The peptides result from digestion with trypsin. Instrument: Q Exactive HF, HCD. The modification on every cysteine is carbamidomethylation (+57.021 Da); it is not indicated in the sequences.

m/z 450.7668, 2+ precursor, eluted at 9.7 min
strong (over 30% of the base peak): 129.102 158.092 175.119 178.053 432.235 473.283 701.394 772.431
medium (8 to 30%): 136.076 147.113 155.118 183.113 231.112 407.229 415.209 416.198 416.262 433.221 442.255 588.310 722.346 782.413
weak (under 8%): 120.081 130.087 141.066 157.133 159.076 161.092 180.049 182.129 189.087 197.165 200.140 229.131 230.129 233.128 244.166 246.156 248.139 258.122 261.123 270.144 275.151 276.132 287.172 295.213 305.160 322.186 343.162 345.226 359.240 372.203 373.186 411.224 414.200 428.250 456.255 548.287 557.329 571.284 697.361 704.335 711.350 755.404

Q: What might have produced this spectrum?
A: KALDNLAR
Probability correct: 0.99

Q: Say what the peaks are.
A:
158.092: y(1)-NH3
175.119: y(1)
182.129: b(2)-H2O
183.113: b(2)-NH3
200.140: b(2)
229.131: y(2)-NH3
246.156: y(2)
295.213: b(3)-H2O
343.162: internal LDN
359.240: y(3)
411.224: b(4)-NH3
414.200: internal ALDN
428.250: b(4)
442.255: precursor-NH3^2
456.255: y(4)-NH3
473.283: y(4)
571.284: y(5)-NH3
588.310: y(5)
701.394: y(6)
755.404: y(7)-NH3
772.431: y(7)

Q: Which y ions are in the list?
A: y1, y2, y3, y4, y5, y6 and y7.